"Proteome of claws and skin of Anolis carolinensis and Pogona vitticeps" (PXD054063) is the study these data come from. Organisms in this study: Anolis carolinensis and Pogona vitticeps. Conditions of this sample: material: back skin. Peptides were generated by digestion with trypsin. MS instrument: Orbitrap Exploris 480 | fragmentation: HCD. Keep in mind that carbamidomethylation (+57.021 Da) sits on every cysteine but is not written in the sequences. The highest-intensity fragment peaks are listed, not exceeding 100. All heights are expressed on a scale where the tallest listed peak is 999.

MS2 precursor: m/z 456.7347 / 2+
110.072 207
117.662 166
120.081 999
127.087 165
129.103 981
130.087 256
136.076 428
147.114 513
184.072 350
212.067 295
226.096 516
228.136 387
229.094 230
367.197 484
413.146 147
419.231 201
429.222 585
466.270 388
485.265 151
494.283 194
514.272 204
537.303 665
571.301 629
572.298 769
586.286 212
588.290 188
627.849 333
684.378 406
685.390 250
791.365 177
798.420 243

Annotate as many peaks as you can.
147.114 = y(1), 367.197 = y(3), 466.270 = y(4), 537.303 = y(5), 684.378 = y(6), 798.420 = y(7), 229.094 = b(2), 129.103 = y(1)-H2O, 130.087 = y(1)-NH3, 212.067 = b(2)-NH3, 228.136 = internal AVG, 120.081 = imm(F), 136.076 = imm(Y)

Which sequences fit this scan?
NNFAVGYK [almost certain]